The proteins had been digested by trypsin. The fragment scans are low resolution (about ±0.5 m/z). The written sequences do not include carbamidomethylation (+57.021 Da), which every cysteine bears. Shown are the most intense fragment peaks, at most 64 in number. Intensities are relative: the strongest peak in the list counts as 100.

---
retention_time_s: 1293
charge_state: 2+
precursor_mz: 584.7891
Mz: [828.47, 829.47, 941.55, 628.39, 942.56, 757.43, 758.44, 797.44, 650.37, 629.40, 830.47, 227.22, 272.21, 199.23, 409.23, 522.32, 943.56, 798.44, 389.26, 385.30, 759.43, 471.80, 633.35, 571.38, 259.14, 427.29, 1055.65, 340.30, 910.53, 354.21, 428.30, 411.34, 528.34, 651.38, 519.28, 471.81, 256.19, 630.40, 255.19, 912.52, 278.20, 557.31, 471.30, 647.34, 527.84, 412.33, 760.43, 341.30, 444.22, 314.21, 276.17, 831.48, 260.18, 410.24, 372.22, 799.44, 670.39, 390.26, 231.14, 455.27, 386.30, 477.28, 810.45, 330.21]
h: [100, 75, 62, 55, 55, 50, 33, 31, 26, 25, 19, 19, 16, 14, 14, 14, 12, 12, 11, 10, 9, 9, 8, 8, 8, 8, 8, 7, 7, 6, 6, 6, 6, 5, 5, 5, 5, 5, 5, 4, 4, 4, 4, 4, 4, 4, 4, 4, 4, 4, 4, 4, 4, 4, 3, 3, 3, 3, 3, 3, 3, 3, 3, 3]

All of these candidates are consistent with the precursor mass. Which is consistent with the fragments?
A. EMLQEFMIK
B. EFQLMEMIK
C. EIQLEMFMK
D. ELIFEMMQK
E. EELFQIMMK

(E)
Looking at matched b and y ions, we get 1 for A, 2 for B, 2 for C, 0 for D and 12 for E.

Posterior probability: 0.99
Interpreted peaks: 231.14 a2 | 259.14 b2 | 278.20 y2 | 354.21 b3-H2O | 372.22 b3 | 409.23 y3 | 410.24 y3 iso1 | 519.28 b4 | 522.32 y4 | 633.35 y5-NH3 | 647.34 b5 | 650.37 y5 | 651.38 y5 iso1 | 760.43 b6 | 797.44 y6 | 798.44 y6 iso1 | 910.53 y7